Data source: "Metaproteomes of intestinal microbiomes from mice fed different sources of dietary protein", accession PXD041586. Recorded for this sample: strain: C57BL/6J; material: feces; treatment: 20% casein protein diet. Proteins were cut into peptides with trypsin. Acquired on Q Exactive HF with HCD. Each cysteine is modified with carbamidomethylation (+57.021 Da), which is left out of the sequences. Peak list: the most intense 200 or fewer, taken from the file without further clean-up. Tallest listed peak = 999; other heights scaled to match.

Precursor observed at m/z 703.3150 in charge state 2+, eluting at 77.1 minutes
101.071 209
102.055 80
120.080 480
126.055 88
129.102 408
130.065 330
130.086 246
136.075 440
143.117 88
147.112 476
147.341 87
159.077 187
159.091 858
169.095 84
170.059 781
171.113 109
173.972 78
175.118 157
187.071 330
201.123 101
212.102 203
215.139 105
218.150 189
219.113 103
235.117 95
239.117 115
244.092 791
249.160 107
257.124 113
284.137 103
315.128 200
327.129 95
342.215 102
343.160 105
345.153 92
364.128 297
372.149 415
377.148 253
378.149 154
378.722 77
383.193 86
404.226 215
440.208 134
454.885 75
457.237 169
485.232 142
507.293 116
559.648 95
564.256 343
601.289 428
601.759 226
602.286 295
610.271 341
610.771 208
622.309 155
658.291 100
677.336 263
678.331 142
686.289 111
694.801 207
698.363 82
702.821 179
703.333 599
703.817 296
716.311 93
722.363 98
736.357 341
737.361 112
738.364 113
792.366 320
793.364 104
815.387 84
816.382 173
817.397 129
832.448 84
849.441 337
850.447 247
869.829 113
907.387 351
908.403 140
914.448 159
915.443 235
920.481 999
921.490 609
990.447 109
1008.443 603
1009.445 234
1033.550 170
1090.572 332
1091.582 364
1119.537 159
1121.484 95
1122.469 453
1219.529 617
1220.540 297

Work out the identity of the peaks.
147.11	y1 +K
218.15	y2 +A
404.23	y3 +W
564.26	y4 +C
677.34	y5 +I
792.37	y6 +D
907.39	y7 +N[Deamidated]
1008.44	y8 +T
1122.47	y9 +N
1219.53	y10 +P
610.27	y10++
284.14	b2 +WP
129.10	y1-H2O
130.09	y1-NH3
201.12	y2-NH3
601.76	y10-NH3++
694.80	precursor-NH3++
159.09	immonium W
610.77	y10++ isotope
793.36	y6 isotope
1009.45	y8 isotope
1220.54	y10 isotope

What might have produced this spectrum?
WPNTN[Deamidated]DICWAK (almost certain)

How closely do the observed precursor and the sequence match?
The m/z calculates to 703.3139, so the error is +1.6 ppm.

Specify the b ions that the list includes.
b2.

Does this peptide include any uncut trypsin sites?
None were missed.